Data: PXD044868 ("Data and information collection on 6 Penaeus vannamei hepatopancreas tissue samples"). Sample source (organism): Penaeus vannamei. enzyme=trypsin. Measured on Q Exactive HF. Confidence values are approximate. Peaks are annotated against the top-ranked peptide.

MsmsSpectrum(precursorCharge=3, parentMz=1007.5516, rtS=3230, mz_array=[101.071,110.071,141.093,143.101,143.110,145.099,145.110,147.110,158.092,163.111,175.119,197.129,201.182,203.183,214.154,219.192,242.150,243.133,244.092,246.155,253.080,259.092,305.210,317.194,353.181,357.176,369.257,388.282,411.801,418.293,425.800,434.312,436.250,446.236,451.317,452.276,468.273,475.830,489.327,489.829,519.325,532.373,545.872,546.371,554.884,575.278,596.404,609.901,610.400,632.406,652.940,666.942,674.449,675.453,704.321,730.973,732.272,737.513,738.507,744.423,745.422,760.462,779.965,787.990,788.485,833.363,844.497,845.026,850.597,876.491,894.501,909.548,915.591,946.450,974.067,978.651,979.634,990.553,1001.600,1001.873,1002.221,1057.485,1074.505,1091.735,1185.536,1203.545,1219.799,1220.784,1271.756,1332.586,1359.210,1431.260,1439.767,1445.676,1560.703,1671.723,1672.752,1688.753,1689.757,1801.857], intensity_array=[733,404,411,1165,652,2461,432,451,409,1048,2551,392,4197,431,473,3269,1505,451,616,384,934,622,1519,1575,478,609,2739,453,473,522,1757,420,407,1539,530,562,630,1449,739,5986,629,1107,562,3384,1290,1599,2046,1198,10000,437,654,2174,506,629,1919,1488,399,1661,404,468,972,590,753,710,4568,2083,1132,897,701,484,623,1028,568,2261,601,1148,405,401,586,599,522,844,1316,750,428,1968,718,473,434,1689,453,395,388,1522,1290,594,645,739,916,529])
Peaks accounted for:
101.071 → imm. Q
158.092 → y1-NH3+
175.119 → y1+
214.154 → int(LQ-CO)
242.150 → int(LQ)
243.133 → int(LE)
244.092 → int(QD)
246.155 → y2+
259.092 → int(EE)
305.210 → tag ion
317.194 → y3+
357.176 → int(IQD)
369.257 → b1++
425.800 → b2++
446.236 → y4+
489.829 → b3++
546.371 → b4++
575.278 → y5+
610.400 → b5++
666.942 → b6++
704.321 → y6+
730.973 → b7++
737.513 → b1+
779.965 → b8-NH3++
788.485 → b8++
833.363 → y7+
845.026 → b9++
850.597 → b2+
909.548 → b10++
946.450 → y8+
974.067 → b11++
978.651 → b3+
1001.873 → prec-NH3+++
1057.485 → y9-NH3+
1074.505 → y9+
1091.735 → b4+
1185.536 → y10-H2O+
1203.545 → y10+
1219.799 → b5+
1332.586 → y11+
1445.676 → y12+
1560.703 → y13+
1671.723 → y14-NH3+
1688.753 → y14+
1689.757 → y14+ M+1
1801.857 → y15+
Peptide: [+304.2054]-K[+304.2054]LQLQIQDLEEQLEEEEAAR, probability 0.99
Calculated monoisotopic mass: 3019.6287 Da
Intensity explained: 63%
Bonds covered: 19 of 19
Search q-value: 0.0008